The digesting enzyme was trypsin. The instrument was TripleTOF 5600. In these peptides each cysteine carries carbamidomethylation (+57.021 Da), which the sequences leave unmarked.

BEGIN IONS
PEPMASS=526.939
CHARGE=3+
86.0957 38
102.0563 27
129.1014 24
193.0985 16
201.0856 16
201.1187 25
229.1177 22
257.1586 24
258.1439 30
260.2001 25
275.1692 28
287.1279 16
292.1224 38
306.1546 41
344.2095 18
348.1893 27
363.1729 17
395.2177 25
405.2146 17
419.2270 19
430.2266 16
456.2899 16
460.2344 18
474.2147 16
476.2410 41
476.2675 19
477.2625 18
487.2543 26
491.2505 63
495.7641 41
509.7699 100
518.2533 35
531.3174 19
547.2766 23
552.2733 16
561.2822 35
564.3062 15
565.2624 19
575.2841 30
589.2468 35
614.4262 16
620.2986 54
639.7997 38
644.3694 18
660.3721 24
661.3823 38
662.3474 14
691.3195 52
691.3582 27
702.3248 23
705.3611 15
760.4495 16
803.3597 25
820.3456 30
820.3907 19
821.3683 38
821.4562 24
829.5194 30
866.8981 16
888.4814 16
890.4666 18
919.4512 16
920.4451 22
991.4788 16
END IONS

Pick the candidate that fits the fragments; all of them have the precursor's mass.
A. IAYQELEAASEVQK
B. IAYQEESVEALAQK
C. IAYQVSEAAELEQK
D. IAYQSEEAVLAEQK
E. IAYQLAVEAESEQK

Answer: E
Tally of matched b and y ions: 4 for A, 6 for B, 5 for C, 7 for D and 10 for E.

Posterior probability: 0.99
Fragment matches: 491.25 is y4, 620.30 is y5, 691.32 is y6, 476.24 is b4, 86.10 is imm(L/I), 258.14 is y2-NH3, 275.17 is y2, 348.19 is b3, 660.37 is b6, 129.10 is y1-H2O, 257.16 is y2-H2O, 405.21 is int YQL, 888.48 is b8, 474.21 is y4-NH3, 552.27 is y10++, 919.45 is y8